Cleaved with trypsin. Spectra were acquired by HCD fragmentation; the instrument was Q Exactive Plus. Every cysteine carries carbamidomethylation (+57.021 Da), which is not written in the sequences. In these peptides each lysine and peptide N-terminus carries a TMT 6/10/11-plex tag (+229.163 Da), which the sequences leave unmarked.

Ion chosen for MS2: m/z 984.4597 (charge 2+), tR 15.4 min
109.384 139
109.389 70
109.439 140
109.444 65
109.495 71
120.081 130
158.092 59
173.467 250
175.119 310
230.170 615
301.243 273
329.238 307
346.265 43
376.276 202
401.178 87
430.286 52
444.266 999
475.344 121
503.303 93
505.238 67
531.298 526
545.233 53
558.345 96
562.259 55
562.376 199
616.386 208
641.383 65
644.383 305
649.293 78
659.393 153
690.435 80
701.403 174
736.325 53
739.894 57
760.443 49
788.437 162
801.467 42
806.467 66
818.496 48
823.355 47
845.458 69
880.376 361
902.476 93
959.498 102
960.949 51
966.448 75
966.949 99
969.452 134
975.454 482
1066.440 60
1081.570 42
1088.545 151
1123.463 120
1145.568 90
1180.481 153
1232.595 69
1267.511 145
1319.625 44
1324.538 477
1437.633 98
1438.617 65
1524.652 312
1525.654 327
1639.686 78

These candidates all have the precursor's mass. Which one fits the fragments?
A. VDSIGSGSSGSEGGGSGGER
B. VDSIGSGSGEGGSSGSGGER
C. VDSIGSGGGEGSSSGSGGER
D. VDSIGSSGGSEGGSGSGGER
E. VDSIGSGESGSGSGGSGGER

(C)

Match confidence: secure
Identified fragments: 175.119 -> y1, 505.238 -> y5, 562.259 -> y6, 649.293 -> y7, 736.325 -> y8, 823.355 -> y9, 880.376 -> y10, 1066.440 -> y12, 1123.463 -> y13, 1180.481 -> y14, 1267.511 -> y15, 1324.538 -> y16, 1437.633 -> y17, 1524.652 -> y18, 1639.686 -> y19, 329.238 -> b1, 444.266 -> b2, 531.298 -> b3, 644.383 -> b4, 701.403 -> b5, 788.437 -> b6, 845.458 -> b7, 902.476 -> b8, 959.498 -> b9, 1088.545 -> b10, 1145.568 -> b11, 1232.595 -> b12, 1319.625 -> b13, 158.092 -> y1-NH3, 401.178 -> y4-NH3, 545.233 -> y6-NH3, 301.243 -> a1, 503.303 -> a3, 616.386 -> a4, 760.443 -> a6, 975.454 -> p-H2O(2+), 230.170 -> cleaved tag, 1525.654 -> y18 M+1